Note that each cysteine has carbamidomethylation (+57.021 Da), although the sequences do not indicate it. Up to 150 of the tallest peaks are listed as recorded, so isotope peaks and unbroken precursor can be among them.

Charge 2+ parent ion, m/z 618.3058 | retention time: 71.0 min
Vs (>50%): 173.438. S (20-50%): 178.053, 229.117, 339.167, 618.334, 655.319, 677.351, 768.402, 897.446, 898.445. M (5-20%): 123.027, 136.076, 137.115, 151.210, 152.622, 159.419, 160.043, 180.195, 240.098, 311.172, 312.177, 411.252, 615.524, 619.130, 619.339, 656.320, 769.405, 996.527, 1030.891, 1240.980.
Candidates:
  (pyro)-QQVELDEVHR (99%)
Modified residues: cyclisation to pyroglutamate on the N-terminus
Precursor mass error: +2.3 ppm
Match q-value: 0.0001
From protein: Centrosomal protein of 131 kDa (Cep131, Q62036)
Taxon: Mus musculus
Measured neutral mass: 1234.597 Da
Order taken from the database: Q1-Q2, D6-E7, H9-R10
Annotated peaks: y2 at 312.177; y3 at 411.252; y5 at 655.319; y6 at 768.402; y7 at 897.446; b2 at 240.098; b3 at 339.167; a3 at 311.172; int. VE at 229.117; y5 isotope at 656.320; y6 isotope at 769.405; y7 isotope at 898.445

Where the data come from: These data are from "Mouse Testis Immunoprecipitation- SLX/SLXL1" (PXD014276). The material is from Mus musculus. Recorded for this sample: material: testis lysate; treatment: SLX/SLXL1 antibody immunoprecipitation. Proteins were proteolysed with trypsin. Which fragmentation method? HCD.